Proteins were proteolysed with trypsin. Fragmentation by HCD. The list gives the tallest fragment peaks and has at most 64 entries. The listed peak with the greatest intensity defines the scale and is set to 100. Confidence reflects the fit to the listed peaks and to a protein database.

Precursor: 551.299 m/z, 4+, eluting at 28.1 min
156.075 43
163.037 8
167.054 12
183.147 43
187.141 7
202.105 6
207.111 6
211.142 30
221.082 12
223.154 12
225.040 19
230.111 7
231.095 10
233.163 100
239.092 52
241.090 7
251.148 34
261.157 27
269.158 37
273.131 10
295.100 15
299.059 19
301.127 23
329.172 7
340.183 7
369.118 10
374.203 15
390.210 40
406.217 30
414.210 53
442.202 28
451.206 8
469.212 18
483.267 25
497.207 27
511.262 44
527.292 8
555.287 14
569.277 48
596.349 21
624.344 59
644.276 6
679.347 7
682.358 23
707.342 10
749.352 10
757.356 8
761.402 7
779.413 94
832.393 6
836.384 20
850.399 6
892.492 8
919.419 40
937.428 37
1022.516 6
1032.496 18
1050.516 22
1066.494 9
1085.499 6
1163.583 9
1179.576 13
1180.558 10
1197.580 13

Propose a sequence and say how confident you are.
LFSTGNHPIETLLPLYHLH 99%

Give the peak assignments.
156.075 y1, 269.158 y2, 406.217 y3, 569.277 y4, 682.358 y5, 779.413 y6, 390.210 y6++, 892.492 y7, 261.157 b2, 757.356 b7, 1197.580 b11, 251.148 y2-H2O, 1179.576 b11-H2O, 1180.558 b11-NH3, 233.163 a2, 340.183 PIE internal, 374.203 PLY internal, 414.210 LYH internal, 511.262 PLYH internal, 527.292 LYHL internal, 624.344 PLYHL internal

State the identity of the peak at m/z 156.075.
That peak, m/z 156.075, is y1: the last residue (H), charge 1+.

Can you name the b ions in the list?
b2, b7 and b11.

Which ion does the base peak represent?
Peak m/z 233.163 -> a2: the first 2 residues (LF), charge 1+, minus CO.

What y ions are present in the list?
y1, y2, y3, y4, y5, y6 and y7.